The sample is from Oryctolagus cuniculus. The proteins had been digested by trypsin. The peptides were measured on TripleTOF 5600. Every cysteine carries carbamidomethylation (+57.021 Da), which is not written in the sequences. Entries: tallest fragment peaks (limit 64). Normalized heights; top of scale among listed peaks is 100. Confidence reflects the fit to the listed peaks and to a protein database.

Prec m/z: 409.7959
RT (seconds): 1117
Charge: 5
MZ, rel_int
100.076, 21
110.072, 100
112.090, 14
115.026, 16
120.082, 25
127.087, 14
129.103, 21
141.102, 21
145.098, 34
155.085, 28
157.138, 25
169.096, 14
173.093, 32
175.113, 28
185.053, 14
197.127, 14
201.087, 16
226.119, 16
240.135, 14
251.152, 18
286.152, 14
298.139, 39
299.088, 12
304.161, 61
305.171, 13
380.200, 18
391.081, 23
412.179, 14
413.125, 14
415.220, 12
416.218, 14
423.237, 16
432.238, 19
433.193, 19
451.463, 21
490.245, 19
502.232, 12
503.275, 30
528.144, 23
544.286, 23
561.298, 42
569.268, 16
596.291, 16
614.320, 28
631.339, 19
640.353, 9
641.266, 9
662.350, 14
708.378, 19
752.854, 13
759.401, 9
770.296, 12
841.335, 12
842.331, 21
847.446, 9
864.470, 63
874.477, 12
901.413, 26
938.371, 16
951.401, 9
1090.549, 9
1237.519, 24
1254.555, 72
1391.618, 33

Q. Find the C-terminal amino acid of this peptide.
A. Arginine, R.

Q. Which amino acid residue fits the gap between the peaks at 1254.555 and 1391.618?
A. They sit 137.063 apart, and that matches histidine (H) (residue mass 137.059).

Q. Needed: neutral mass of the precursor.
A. 2043.943 Da, which is the difference m/z − 1.00728 multiplied by 5.

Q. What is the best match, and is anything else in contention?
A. ATAPAELHCDDFRKEER
Confidence: firm, 99%
Also possible: nothing close

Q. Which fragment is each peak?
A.
- 110.072: H immonium
- 120.082: F immonium
- 141.102: int AP-CO
- 145.098: a(2)+
- 169.096: int AP
- 173.093: b(2)+
- 201.087: int AE
- 226.119: b(3)-H2O+
- 240.135: int APA
- 251.152: int LH
- 286.152: y(2)-H2O+
- 298.139: int PAE
- 304.161: y(2)+
- 413.125: int HCD
- 490.245: y(7)++
- 502.232: y(11)+++
- 561.298: y(4)+
- 752.854: y(11)++
- 847.446: y(6)-NH3+
- 864.470: y(6)+
- 901.413: y(14)++
- 1237.519: y(9)-NH3+
- 1254.555: y(9)+
- 1391.618: y(10)+